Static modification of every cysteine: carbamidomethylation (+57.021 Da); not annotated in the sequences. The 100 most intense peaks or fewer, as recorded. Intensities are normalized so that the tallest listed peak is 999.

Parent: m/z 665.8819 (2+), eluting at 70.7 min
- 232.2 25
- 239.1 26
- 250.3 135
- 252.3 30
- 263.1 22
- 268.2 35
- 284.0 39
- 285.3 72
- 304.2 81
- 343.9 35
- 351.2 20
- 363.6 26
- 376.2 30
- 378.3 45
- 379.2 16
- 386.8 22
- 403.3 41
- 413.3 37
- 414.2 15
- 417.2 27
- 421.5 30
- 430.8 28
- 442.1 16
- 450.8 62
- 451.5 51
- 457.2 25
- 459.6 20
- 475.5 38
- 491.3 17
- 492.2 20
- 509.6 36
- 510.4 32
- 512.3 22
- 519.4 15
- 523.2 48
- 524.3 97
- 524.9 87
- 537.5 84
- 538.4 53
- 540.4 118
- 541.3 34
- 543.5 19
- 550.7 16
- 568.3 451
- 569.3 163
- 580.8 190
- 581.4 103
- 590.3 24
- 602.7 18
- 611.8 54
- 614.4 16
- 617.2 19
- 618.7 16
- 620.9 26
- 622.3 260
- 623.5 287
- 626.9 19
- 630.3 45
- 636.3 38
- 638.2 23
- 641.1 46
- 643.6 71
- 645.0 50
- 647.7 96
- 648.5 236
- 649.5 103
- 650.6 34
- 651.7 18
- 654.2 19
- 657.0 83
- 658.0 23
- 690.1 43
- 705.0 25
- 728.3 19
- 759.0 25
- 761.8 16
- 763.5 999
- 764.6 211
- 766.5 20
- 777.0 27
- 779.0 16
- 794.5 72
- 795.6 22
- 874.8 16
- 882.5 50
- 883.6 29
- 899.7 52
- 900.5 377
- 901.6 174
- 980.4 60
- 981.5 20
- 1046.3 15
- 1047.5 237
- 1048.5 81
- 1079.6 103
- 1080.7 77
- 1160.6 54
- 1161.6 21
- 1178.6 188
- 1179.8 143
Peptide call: GLLFHPEWVVK(+6) 99%
Precursor error: -3.6 ppm; Intensity explained: 60%; Backbone bonds with an ion: 7 of 10; Source protein: Transportin-2 (Tnpo2, Q99LG2); Protein's organism: Mus musculus; Order not fixed by the main ion series: G1-L3, P6-E7
Annotation:
y2 +VK(+6)	252.3
y3 +V	351.2
y4 +W	537.5
y6 +PE	763.5
y7 +H	900.5
y7++	450.8
y8 +F	1047.5
y8++	524.3
b5	568.3
b7 +PE	794.5
b8 +W	980.4
b9 +V	1079.6
b10 +V	1178.6
y5-H2O	648.5
y7-H2O	882.5
a4	403.3
b9++ or a5	540.4
y9++ or b10-H2O++	580.8
p-H2O++	657.0
b5 isotope	569.3
y5-H2O isotope	649.5
y6 isotope	764.6
b7 isotope	795.6
y7-H2O isotope	883.6
y7 isotope	901.6
b8 isotope	981.5
y8 isotope	1048.5
b9 isotope	1080.7
b10 isotope	1179.8

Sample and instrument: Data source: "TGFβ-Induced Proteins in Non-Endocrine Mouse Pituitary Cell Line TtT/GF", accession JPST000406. organism=Mus musculus. Sample conditions: strain: TtT/GF; material: cultured cells; silac mix: vehicle (light) and TGFβ (heavy); fraction: fraction 16. The sample was digested using trypsin. Data were collected on LTQ Orbitrap. Fragment tolerance: 0.5 m/z.